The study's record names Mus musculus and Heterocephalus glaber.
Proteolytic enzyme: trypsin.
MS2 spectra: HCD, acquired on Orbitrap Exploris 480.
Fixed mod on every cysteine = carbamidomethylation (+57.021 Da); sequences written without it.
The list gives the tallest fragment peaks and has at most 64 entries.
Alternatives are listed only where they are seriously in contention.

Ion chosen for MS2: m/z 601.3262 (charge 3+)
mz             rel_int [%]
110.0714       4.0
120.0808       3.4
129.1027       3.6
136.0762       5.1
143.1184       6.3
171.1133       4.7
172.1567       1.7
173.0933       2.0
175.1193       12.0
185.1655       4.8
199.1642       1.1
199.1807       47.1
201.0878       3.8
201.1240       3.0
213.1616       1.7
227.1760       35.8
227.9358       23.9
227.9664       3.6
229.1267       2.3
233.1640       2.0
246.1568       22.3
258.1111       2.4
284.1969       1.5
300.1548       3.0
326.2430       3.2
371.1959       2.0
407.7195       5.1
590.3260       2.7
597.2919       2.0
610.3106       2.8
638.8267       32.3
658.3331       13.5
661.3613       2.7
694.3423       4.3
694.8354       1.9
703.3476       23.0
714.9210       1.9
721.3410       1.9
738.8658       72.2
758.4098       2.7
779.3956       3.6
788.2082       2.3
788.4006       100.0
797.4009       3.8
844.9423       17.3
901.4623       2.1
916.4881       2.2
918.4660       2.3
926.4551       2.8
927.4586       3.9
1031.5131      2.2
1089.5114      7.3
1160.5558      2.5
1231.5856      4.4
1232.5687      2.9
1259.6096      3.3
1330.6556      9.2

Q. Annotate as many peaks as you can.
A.
175.1193 → y1+ +R
246.1568 → y2+ +A
658.3331 → y5+ +PWE
407.7195 → y6++ +R
610.3106 → y9++ +LYE
638.8267 → y10++ +G
703.3476 → y11++ +E
738.8658 → y12++ +A
788.4006 → y13++ +V
844.9423 → y14++ +L
227.1760 → b2+ +LL
326.2430 → b3+ +V
229.1267 → y2-NH3+
797.4009 → y6-NH3+
926.4551 → y7-NH3+
1089.5114 → y8-NH3+
1259.6096 → y10-NH3+
694.3423 → y11-H2O++
694.8354 → y11-NH3++
779.3956 → y13-H2O++
199.1807 → a2+
143.1184 → int. VA-CO
171.1133 → int. VA
173.0933 → int. AE-CO
185.1655 → int. LV-CO
201.0878 → int. AE
213.1616 → int. LV
258.1111 → int. AEG
284.1969 → int. LVA
300.1548 → int. VAE
371.1959 → int. AEGL
136.0762 → immonium Y

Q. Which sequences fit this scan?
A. LLVAEGLYERPWEAR (prob. 0.99)

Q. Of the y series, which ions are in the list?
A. y1, y2, y5, y6, y9, y10, y11, y12, y13 and y14.

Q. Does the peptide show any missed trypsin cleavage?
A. No.

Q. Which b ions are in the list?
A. b2 and b3.